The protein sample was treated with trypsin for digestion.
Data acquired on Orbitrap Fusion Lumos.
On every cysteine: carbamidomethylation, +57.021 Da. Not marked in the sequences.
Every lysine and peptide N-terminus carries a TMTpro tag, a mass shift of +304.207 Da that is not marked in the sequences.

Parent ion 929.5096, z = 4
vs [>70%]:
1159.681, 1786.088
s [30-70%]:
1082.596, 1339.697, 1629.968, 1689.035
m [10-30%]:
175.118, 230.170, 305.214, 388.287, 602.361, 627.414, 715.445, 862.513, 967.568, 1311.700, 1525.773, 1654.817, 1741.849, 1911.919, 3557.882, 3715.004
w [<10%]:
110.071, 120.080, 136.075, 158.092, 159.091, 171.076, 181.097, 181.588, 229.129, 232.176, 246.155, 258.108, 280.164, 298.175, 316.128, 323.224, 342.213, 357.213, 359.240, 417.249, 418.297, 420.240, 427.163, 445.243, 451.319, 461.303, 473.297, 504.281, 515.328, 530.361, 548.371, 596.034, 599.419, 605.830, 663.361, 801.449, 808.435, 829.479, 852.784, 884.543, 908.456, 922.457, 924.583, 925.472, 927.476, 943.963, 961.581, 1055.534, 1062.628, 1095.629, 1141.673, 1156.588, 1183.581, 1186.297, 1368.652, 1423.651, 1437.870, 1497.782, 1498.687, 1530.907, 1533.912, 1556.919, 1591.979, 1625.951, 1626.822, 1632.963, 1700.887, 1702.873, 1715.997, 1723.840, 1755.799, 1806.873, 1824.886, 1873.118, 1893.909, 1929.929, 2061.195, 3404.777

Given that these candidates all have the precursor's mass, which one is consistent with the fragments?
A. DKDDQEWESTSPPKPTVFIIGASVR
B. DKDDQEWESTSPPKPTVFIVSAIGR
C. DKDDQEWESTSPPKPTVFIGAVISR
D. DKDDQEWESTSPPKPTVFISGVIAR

Best fit: D

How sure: 0.99
Marked peaks:
120.080  Imm-F
158.092  y1-NH3
159.091  Imm-W
175.118  y1
229.129  y2-NH3
246.155  y2
258.108  QE internal
280.164  PTV-H2O internal
298.175  PTV internal
305.214  tag ion
316.128  EW internal
342.213  y3-NH3
357.213  ISGV internal
359.240  y3
420.240  b1
445.243  PTVF internal
515.328  y5
530.361  PK internal
596.034  y14^3
602.361  y6
605.830  b5^2
627.414  PPK internal
663.361  KDD internal
715.445  y7
852.784  b14^3
862.513  y8
884.543  y14-H2O^2
924.583  PPKPTV internal
961.581  y9
967.568  b3
1062.628  y10
1082.596  b4
1095.629  y18^2
1141.673  y11-H2O
1159.681  y11
1311.700  a6
1339.697  b6
1497.782  a7
1525.773  b7
1591.979  y12
1626.822  a8
1654.817  b8
1689.035  y13
1723.840  b9-H2O
1741.849  b9
1786.088  y14
1824.886  b10-H2O
1873.118  y15
1911.919  b11-H2O
1929.929  b11
2061.195  y17
3715.004  prec